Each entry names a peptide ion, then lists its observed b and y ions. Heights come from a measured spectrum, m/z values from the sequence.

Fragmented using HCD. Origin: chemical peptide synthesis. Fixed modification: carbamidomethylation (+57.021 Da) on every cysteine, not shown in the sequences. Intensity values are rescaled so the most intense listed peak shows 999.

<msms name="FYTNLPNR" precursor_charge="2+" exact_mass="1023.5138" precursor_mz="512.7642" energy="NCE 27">
<x>175.119 250.153 289.162 307.174 311.139 357.698 386.215 412.187 439.230 499.299 526.230 613.342 639.314 714.389 877.453</x>
<int>27 3 16 3 200 18 452 44 18 134 14 261 30 999 126</int>
<annotation>"y1" "y4 2+" "y2" "y5 2+" "b2" "y6 2+" "y3" "b3" "y7 2+" "y4" "b4" "y5" "b5" "y6" "y7"</annotation>
</msms>

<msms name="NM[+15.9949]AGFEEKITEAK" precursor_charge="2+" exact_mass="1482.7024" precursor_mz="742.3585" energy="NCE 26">
<x>147.113 218.150 262.086 333.123 390.144 448.240 561.324 576.301 611.819 685.337 689.419 818.462 947.504 1094.573 1151.594 1222.631 1266.567 1337.604</x>
<int>340 611 999 384 149 267 198 121 171 341 112 134 255 341 895 959 329 170</int>
<annotation>"y1" "y2" "b2" "b3" "b4" "y4" "y5" "y10 2+" "y11 2+" "y12 2+" "y6" "y7" "y8" "y9" "y10" "y11" "b11" "b12"</annotation>
</msms>

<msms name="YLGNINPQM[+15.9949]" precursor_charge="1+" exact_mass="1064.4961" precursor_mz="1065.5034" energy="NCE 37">
<x>166.053 277.155 294.112 334.176 391.165 448.219 505.208 561.303 675.346 772.399</x>
<int>100 287 250 108 999 163 50 71 11 4</int>
<annotation>"y1" "b2" "y2" "b3" "y3" "b4" "y4" "b5" "b6" "b7"</annotation>
</msms>

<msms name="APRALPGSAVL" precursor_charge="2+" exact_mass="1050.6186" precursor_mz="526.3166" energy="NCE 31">
<x>132.102 231.170 303.690 325.198 332.200 375.716 396.235 411.235 460.769 509.319 543.314 663.394 750.426 821.463 920.531</x>
<int>54 118 6 14 10 169 14 215 30 113 32 34 174 999 103</int>
<annotation>"y1" "y2" "b6 2+" "b3" "b7 2+" "b8 2+" "b4" "b9 2+" "b10 2+" "b5" "y6" "b7" "b8" "b9" "b10"</annotation>
</msms>

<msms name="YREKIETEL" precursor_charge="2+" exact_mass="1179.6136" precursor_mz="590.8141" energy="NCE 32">
<x>132.102 261.145 320.172 345.700 362.192 410.222 449.214 460.745 491.235 525.267 577.309 690.393 819.436 861.456 920.484 1049.526</x>
<int>183 105 110 49 130 204 132 384 37 868 380 466 999 22 252 181</int>
<annotation>"y1" "y2" "b2" "b5 2+" "y3" "b6 2+" "b3" "b7 2+" "y4" "b8 2+" "b4" "b5" "b6" "y7" "b7" "b8"</annotation>
</msms>

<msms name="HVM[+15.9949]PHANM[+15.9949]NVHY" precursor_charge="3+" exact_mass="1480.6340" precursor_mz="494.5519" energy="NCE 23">
<x>182.081 237.135 309.644 319.140 345.163 384.170 397.169 402.185 432.687 475.702 501.217 532.724 549.743 582.258 618.282 623.261 650.787 672.795 679.287 793.330 864.367</x>
<int>157 241 461 428 259 36 45 113 155 81 136 391 202 999 148 397 280 451 71 188 185</int>
<annotation>"y1" "b2" "b5 2+" "y2" "b6 2+" "b3" "y6 2+" "b7 2+" "y7 2+" "b8 2+" "y8 2+" "b9 2+" "y9 2+" "b10 2+" "b5" "y10 2+" "b11 2+" "y11 2+" "y5" "y6" "y7"</annotation>
</msms>

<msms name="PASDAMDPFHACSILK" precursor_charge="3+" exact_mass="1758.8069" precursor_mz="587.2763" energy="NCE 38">
<x>147.113 169.097 256.129 260.197 371.156 414.723 442.193 488.258 536.784 620.344 688.261 691.381 828.440 975.508 1072.561 1187.588</x>
<int>999 789 269 437 143 163 218 141 257 190 208 450 322 144 296 144</int>
<annotation>"y1" "b2" "b3" "y2" "b4" "y7 2+" "b5" "y8 2+" "y9 2+" "y5" "b7" "y6" "y7" "y8" "y9" "y10"</annotation>
</msms>

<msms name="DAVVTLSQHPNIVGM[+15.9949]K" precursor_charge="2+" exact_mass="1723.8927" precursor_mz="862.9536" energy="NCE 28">
<x>147.113 187.071 286.140 294.148 351.170 385.208 450.238 456.242 486.256 520.271 563.322 563.787 599.340 620.329 638.338 670.853 677.365 686.372 720.387 769.922 774.418 805.440 814.430 911.477 951.489 1039.535 1126.567 1162.585 1239.651 1275.669 1340.699 1374.738 1439.767</x>
<int>107 271 999 85 515 347 212 15 276 14 63 66 114 119 23 342 72 97 401 158 819 84 50 402 358 126 472 43 175 133 271 142 39</int>
<annotation>"y1" "b2" "b3" "y2" "y3" "b4" "y4" "y8 2+" "b5" "y9 2+" "y5" "y10 2+" "b6" "y11 2+" "b12 2+" "y12 2+" "y6" "b7" "y13 2+" "y14 2+" "y7" "y15 2+" "b8" "y8" "b9" "y9" "y10" "b11" "y11" "b12" "y12" "b13" "y13"</annotation>
</msms>

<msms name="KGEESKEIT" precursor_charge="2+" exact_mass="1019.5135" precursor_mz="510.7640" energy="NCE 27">
<x>120.066 315.166 330.172 362.192 444.209 451.235 531.241 659.336 788.378 901.463</x>
<int>807 19 58 22 35 47 78 999 57 753</int>
<annotation>"y1" "b3" "b6 2+" "y3" "b4" "b8 2+" "b5" "b6" "b7" "b8"</annotation>
</msms>

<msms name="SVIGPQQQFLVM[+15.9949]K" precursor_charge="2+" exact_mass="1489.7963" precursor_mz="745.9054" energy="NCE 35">
<x>147.113 187.108 294.148 357.213 393.217 506.301 567.802 596.313 653.369 702.389 781.428 909.486 1191.619</x>
<int>811 999 824 177 459 182 402 172 363 145 307 189 192</int>
<annotation>"y1" "b2" "y2" "b4" "y3" "y4" "y9 2+" "y10 2+" "y5" "y12 2+" "y6" "y7" "y10"</annotation>
</msms>

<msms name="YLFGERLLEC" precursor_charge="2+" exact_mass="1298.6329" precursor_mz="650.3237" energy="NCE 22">
<x>179.048 277.155 308.091 421.175 424.223 512.250 534.259 561.303 568.792 690.360 766.388 819.403 876.424 879.472 992.556 1023.493 1121.599</x>
<int>330 534 210 27 93 282 33 67 33 55 40 49 340 47 350 999 348</int>
<annotation>"y1" "b2" "y2" "y3" "b3" "y8 2+" "y4" "b9 2+" "y9 2+" "y5" "b6" "y6" "y7" "b7" "b8" "y8" "b9"</annotation>
</msms>